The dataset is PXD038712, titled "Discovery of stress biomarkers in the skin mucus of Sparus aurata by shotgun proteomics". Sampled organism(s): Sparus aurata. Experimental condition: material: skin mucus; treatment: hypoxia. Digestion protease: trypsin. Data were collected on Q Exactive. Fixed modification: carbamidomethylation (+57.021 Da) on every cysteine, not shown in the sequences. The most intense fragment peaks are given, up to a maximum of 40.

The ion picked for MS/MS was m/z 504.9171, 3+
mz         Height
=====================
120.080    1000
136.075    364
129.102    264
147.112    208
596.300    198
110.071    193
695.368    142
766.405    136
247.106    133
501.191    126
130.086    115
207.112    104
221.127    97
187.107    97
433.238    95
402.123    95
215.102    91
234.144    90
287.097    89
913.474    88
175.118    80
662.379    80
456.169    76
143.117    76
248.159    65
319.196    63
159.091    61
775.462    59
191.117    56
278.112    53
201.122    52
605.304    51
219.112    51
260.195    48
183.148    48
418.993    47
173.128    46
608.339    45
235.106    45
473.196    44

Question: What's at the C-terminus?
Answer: Residue: lysine (K).

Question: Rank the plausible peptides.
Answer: VDGNDVFAVYNATK
How sure: confident, 99%

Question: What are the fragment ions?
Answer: {"120.08": "imm F", "129.10": "y1-18", "130.09": "y1-17", "136.08": "imm Y", "147.11": "y1", "187.11": "a2", "191.12": "int. FA-28", "215.10": "b2", "219.11": "int. FA", "248.16": "y2", "278.11": "int. YN", "287.10": "int. DGN", "319.20": "y3", "402.12": "int. DGND", "433.24": "y4", "473.20": "a5", "501.19": "b5", "596.30": "y5", "695.37": "y6", "766.41": "y7", "913.47": "y8"}